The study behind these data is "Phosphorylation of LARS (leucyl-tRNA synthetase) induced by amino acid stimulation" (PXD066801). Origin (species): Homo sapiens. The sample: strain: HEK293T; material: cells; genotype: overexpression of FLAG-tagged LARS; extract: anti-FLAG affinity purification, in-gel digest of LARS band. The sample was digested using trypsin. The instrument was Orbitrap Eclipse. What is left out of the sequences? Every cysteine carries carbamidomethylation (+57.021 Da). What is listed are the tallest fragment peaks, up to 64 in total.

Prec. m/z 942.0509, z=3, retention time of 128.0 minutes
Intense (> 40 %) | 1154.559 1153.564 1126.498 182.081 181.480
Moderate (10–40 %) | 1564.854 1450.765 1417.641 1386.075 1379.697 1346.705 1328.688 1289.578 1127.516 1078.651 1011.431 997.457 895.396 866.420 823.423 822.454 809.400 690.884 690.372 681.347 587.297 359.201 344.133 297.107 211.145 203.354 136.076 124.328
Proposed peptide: YRVDFQGMEYQGGDDEFFDLDDY
Confidence: 0.90
Mods: none; Monoisotopic mass: 2823.1283 Da; Precursor mass error: +0.9 ppm; Matched intensity: 32%; Backbone bonds with an ion: 9 of 22; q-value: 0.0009; Protein's organism: Homo sapiens; Neutral mass: 2823.131 Da; Order not fixed by the main ion series: Y1-F5, G12-D21
Fragment annotation: 136.076 -> imm Y; 182.081 -> y1; 297.107 -> y2; 681.347 -> b5; 809.400 -> b6; 866.420 -> b7; 997.457 -> b8; 1126.498 -> b9; 1289.578 -> b10; 1417.641 -> b11